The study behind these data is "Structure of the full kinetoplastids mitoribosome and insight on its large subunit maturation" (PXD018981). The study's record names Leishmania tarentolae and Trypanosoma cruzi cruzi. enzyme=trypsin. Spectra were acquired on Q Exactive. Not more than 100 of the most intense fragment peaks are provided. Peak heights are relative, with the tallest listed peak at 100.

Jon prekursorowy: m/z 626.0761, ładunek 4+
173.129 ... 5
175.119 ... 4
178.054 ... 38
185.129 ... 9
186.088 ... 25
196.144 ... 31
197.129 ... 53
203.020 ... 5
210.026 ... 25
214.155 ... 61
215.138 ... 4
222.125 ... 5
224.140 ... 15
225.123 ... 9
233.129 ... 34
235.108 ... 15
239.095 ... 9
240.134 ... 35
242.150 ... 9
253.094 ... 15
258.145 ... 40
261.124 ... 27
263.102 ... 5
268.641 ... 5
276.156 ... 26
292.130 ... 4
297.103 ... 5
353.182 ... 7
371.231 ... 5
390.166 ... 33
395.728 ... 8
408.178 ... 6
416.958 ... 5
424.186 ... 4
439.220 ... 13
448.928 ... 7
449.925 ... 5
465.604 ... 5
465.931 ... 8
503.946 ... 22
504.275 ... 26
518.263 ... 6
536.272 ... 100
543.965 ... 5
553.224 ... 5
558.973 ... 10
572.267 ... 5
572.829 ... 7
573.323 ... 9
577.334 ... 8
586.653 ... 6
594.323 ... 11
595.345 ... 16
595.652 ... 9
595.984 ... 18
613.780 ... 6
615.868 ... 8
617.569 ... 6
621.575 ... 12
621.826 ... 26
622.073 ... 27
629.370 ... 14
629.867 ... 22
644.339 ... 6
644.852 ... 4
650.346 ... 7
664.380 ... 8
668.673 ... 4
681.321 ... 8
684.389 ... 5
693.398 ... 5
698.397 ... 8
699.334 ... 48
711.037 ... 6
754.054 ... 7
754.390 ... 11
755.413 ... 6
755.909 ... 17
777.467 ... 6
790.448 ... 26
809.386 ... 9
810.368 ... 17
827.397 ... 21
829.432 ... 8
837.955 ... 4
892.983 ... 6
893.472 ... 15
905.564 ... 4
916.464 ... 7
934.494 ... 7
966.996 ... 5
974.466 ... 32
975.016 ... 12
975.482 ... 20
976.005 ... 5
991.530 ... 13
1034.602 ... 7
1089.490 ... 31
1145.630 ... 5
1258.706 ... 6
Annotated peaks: 276.156 = y2, 439.220 = y3, 536.272 = y4, 268.641 = y4 2+, 699.334 = y5, 827.397 = y6, 974.466 = y7, 1089.490 = y8, 613.780 = y9 2+, 711.037 = y17 3+, 754.054 = y18 3+, 242.150 = b2, 837.955 = b14 2+, 558.973 = b14 3+, 258.145 = y2-H2O, 518.263 = y4-H2O, 681.321 = y5-H2O, 809.386 = y6-H2O, 810.368 = y6-NH3, 224.140 = b2-H2O, 225.123 = b2-NH3, 353.182 = b3-H2O, 595.345 = b5-NH3, 1145.630 = b10-NH3, 572.829 = b10-H2O 2+, 573.323 = b10-NH3 2+, 629.370 = b11-H2O 2+, 629.867 = b11-NH3 2+, 698.397 = b12-NH3 2+, 755.413 = b13-H2O 2+, 755.909 = b13-NH3 2+, 892.983 = b15-H2O 2+, 893.472 = b15-NH3 2+, 214.155 = a2, 621.575 = parent-H2O 4+, 621.826 = parent-NH3 4+, 185.129 = internal AL, 233.129 = internal YP-CO, 235.108 = internal DF-CO, 253.094 = internal HD, 261.124 = internal YP, 263.102 = internal DF, 292.130 = internal QY, 371.231 = internal IEK, 390.166 = internal PYE, 424.186 = internal YPY, 664.380 = internal PRPEAL, 622.073 = parent-NH3 4+ isotope, 754.390 = y18 3+ isotope
Best candidate: QIEKLPRPEALHDFQYPYEK - confident, 99%
Molecular formula: C116H173N29O33
Calculated monoisotopic mass: 2500.2751 Da
Error: +0.1 ppm
Bonds covered: 10 of 19
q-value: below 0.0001
Organism: Leishmania tarentolae
Precursor neutral mass: 2500.275 Da